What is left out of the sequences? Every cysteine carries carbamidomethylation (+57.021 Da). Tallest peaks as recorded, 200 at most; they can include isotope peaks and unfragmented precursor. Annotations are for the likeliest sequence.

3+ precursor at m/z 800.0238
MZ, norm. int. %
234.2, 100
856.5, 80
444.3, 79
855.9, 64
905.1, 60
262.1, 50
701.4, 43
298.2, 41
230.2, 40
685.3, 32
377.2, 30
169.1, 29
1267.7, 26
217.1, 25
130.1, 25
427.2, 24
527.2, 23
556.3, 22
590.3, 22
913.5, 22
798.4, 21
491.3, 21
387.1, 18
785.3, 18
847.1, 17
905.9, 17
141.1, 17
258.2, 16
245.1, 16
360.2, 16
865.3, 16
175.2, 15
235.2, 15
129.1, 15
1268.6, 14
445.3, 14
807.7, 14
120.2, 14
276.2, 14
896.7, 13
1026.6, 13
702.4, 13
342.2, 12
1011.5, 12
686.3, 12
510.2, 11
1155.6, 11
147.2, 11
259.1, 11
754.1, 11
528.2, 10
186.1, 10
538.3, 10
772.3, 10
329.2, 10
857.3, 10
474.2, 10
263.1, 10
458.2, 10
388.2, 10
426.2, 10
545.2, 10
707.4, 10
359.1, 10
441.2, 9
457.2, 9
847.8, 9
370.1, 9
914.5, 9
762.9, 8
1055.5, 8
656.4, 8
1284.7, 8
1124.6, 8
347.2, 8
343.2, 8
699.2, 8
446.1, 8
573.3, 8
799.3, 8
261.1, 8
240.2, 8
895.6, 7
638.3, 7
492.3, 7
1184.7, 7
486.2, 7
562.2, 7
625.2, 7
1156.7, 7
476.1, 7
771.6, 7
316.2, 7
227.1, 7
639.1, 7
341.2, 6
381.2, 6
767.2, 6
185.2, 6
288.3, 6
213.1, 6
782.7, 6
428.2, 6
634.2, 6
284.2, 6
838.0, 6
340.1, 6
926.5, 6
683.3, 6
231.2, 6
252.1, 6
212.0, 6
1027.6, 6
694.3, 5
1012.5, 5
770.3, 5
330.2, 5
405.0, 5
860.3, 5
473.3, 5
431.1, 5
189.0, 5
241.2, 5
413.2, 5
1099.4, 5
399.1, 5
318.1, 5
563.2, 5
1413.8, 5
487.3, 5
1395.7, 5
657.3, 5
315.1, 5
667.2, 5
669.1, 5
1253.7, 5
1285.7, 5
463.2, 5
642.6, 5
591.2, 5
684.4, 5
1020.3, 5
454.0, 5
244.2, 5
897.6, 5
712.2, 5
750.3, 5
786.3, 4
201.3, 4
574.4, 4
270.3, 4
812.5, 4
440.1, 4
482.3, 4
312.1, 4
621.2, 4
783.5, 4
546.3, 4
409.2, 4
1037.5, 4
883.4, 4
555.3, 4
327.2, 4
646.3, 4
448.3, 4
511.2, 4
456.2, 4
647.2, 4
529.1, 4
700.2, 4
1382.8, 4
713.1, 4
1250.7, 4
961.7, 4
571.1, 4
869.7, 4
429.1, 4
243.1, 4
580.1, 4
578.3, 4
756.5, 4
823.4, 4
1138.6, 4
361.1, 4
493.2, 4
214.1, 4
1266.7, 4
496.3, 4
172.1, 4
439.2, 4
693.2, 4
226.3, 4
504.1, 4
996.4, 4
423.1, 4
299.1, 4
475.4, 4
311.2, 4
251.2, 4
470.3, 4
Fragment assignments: immonium F 120.2, y1-H2O 129.1, y1-NH3 130.1, y1 147.2, a2 234.2, b2-H2O 244.2, b2-NH3 245.1, y2-H2O 258.2, b2 262.1, y2 276.2, y3-H2O 329.2, y3 347.2, b3-H2O 359.1, b3-NH3 360.2, b3-NH3 13C 361.1, b3 377.2, y4-NH3 427.2, y4-NH3 13C 428.2, y4 444.3, y4 13C 445.3, b4-NH3 474.2, b4-NH3 13C 475.4, b4 491.3, b4 13C 492.3, y5-H3PO4 527.2, y5-H3PO4 13C 528.2, b5 590.3, b5 13C 591.2, y6-H3PO4 656.4, b12-H2O^2 685.3, y7-H3PO4 785.3, y7-H3PO4 13C 786.3, y14^2 856.5, y7 883.4, y15^2 905.1, y8-H3PO4 913.5, y8-H3PO4 13C 914.5, y8 or y17^2 1011.5, y9-H3PO4 or b17^2 1026.6, y9 1124.6, y10-H3PO4 1155.6, y10-H3PO4 13C 1156.7, y10 1253.7
Proposed peptide: NFDNVPAEEEEIKEET[+79.9663]PAEK
Assignment confidence: 99%
Modified residues: phosphorylation on T16; Explained intensity: 40%; Backbone bonds with an ion: 12 of 19; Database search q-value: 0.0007; Organism: Saccharomyces cerevisiae

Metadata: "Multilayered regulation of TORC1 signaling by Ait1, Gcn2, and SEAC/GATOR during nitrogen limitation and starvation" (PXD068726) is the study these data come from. Biological source: Saccharomyces cerevisiae. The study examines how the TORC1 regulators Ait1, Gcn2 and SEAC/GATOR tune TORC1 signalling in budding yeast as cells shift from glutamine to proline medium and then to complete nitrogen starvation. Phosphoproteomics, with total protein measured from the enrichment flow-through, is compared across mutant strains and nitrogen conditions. Digestion of the proteins employed trypsin. Acquisition instrument: Orbitrap Fusion Lumos. MS2 resolution: low (0.5 m/z tolerance).